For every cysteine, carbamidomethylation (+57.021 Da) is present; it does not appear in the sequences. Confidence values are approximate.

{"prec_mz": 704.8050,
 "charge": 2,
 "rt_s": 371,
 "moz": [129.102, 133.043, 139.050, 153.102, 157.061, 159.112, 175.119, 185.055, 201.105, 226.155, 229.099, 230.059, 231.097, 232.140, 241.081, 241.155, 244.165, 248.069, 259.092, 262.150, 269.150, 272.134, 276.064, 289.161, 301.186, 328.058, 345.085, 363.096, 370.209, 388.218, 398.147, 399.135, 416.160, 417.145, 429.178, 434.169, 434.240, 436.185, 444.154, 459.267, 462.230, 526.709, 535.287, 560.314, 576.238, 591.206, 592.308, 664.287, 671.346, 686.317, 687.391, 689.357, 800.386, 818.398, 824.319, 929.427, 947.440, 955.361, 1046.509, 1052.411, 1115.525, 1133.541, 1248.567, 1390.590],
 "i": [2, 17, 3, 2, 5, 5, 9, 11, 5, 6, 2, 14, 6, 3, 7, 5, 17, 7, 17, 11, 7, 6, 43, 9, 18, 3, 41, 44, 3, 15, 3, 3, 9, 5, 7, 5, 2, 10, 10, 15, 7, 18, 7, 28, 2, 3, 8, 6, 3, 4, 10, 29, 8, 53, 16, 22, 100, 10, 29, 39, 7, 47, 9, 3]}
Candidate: CDSVEEETGINR (confidence 99%)
Modified residues: only the fixed ones | Chemical formula: C54H89N17O25S | Calculated mass: 1407.5936 Da | Explained intensity: 65% | Backbone bonds with an ion: 10 of 11 | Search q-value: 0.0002 | Stretches of unproven order: G9-I10
Assignments: {"133.043": "a1", "175.119": "y1", "231.097": "internal ET", "241.081": "internal EE-H2O", "248.069": "a2", "259.092": "internal EE", "272.134": "y2-NH3", "276.064": "b2", "289.161": "y2", "345.085": "b3-H2O", "363.096": "b3", "444.154": "b4-H2O", "459.267": "y4", "560.314": "y5", "591.206": "b5", "671.346": "y6-H2O", "689.357": "y6", "800.386": "y7-H2O", "818.398": "y7", "929.427": "y8-H2O", "947.440": "y8", "1046.509": "y9", "1115.525": "y10-H2O", "1133.541": "y10", "1248.567": "y11"}

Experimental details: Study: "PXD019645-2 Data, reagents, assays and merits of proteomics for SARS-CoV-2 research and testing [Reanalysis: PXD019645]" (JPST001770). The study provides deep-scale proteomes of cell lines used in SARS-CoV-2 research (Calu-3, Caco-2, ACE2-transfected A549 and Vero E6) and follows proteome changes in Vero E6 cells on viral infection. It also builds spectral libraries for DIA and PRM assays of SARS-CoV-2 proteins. Digestion protease: trypsin. The mass spectrometer was Orbitrap Fusion Lumos.